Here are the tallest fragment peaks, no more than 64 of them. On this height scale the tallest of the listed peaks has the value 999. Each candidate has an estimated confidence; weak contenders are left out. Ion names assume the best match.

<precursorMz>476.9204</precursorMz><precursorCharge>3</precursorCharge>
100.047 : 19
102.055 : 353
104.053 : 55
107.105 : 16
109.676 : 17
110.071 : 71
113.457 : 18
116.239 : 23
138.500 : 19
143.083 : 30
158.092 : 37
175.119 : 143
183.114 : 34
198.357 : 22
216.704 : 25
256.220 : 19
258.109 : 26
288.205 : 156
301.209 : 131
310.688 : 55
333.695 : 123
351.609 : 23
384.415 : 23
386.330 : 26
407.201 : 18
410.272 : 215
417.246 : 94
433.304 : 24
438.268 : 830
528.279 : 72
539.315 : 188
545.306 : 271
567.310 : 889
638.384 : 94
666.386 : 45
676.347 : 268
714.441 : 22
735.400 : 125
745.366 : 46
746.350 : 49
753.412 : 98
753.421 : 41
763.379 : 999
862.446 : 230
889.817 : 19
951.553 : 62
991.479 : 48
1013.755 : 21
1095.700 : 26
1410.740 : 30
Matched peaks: 102.055 immonium E | 104.053 immonium M | 110.071 immonium H | 158.092 y1-NH3+ | 175.119 y1+ | 258.109 internal-QE | 288.205 y2+ | 301.209 b1+ | 333.695 b4++ | 410.272 a2+ | 417.246 y3+ | 438.268 b2+ | 528.279 y4-NH3+ | 539.315 a3+ | 545.306 y4+ | 567.310 b3+ | 638.384 a4+ | 666.386 b4+ | 676.347 y5+ | 735.400 b5-H2O+ | 745.366 y6-H2O+ | 746.350 y6-NH3+ | 753.412 b5+ | 763.379 y6+ | 862.446 y7+
First choice: [+229.1629]-AHEVSMQELR
ID confidence: 0.99
Chemical formula: C57[13C]4H102N17[15N]O19S
Calculated mass: 1427.7394 Da
Precursor mass error: -0.0 ppm
Explained intensity: 89%
Bond coverage: 9 of 9
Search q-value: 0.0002
Order not shown by the fragments: none

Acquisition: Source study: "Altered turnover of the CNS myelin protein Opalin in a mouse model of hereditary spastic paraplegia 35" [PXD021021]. The sample derives from Mus musculus. Recorded for this sample: material: brain myelin; mixed conditions: wild type and FA2H knockout at 6, 13 and 17 months. Digestion was done with trypsin. The instrument was LTQ Orbitrap Velos. The software merged each recognised isotope cluster into one peak at charge 1.